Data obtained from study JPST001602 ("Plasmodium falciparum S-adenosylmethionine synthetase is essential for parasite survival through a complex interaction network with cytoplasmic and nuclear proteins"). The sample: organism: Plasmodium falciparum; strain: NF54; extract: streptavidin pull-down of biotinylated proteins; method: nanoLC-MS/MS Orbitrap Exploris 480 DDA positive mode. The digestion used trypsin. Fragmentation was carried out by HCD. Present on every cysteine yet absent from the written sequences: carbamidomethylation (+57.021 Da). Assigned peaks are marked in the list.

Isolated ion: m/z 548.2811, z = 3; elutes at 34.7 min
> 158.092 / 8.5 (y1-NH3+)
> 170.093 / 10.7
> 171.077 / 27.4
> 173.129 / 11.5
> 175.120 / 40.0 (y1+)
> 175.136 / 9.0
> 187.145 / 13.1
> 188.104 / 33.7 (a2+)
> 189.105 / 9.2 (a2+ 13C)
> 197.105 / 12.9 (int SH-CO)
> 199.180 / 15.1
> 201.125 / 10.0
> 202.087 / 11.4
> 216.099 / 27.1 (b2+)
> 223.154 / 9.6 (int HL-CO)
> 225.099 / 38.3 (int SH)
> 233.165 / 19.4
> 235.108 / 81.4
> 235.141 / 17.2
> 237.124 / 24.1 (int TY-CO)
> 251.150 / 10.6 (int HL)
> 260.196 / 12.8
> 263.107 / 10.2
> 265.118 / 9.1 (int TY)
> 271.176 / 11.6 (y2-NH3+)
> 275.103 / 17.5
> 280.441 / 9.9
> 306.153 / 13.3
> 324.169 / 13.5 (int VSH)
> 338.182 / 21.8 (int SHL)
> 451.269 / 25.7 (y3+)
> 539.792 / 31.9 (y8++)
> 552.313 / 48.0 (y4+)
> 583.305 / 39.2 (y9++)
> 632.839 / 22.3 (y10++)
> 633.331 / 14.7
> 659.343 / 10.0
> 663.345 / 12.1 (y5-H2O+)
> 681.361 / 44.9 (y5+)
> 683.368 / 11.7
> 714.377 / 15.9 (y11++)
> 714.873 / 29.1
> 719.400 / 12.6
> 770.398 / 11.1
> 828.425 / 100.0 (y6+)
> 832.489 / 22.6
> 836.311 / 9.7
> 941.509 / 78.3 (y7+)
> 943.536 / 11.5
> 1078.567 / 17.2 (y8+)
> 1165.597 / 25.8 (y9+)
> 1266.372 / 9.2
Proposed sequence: NTYVSHLFETYLR
Probability: 99%
Elemental formula: C76H111N19O22
Mass error: +3.9 ppm
Matched intensity: 63%
Bond coverage: 10 of 12
Precursor neutral mass: 1641.821 Da